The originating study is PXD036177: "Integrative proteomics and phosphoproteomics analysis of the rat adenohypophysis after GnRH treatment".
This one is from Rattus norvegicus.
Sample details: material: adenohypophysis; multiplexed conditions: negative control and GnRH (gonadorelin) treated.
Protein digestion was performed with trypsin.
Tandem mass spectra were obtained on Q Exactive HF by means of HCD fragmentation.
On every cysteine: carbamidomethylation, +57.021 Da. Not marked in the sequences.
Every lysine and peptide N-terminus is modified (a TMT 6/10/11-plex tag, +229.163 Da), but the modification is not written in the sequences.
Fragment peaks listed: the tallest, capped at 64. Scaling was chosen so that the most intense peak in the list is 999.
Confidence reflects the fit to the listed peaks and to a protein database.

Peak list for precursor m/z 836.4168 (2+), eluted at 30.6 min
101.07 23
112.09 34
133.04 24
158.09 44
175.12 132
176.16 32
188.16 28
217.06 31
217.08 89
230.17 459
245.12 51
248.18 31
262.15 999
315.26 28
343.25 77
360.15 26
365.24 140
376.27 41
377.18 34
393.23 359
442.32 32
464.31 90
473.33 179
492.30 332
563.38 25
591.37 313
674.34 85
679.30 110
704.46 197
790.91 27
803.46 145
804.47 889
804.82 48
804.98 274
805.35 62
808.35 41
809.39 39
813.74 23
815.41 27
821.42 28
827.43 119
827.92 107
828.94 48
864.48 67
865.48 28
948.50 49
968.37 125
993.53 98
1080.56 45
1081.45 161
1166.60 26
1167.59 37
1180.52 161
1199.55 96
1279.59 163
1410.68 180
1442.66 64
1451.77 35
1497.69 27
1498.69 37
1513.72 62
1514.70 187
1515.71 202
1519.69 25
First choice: YVVLCESSQDSR - 99%
Calculated monoisotopic mass: 1670.8137 Da
Mass error: +3.2 ppm
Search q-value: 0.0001
From protein: TBC1 domain family, member 15 (Tbc1d15, F7EZ89)
Taxon: Rattus norvegicus
Residues whose order the peaks leave open: none
Peak annotations:
101.07 23 imm(Q)
112.09 34 imm(R-NH3)
133.04 24 imm(C(cam))
158.09 44 y1-NH3
175.12 132 y1
176.16 32 none
188.16 28 none
217.06 31 none
217.08 89 int(ES)
230.17 459 cleaved tag
245.12 51 y2-NH3
248.18 31 none
262.15 999 y2
315.26 28 none
343.25 77 none
360.15 26 y3-NH3
365.24 140 a1
376.27 41 none
377.18 34 y3
393.23 359 b1
442.32 32 none
464.31 90 a2
473.33 179 none
492.30 332 b2
563.38 25 a3
591.37 313 b3
674.34 85 none
679.30 110 y6
704.46 197 b4
790.91 27 none
803.46 145 none
804.47 889 none
804.82 48 none
804.98 274 none
805.35 62 none
808.35 41 y7
809.39 39 none
813.74 23 none
815.41 27 none
821.42 28 none
827.43 119 none
827.92 107 none
828.94 48 none
864.48 67 b5
865.48 28 none
948.50 49 none
968.37 125 y8
993.53 98 b6
1080.56 45 b7
1081.45 161 y9
1166.60 26 none
1167.59 37 b8
1180.52 161 y10
1199.55 96 none
1279.59 163 y11
1410.68 180 b10
1442.66 64 none
1451.77 35 none
1497.69 27 none
1498.69 37 none
1513.72 62 none
1514.70 187 none
1515.71 202 none
1519.69 25 none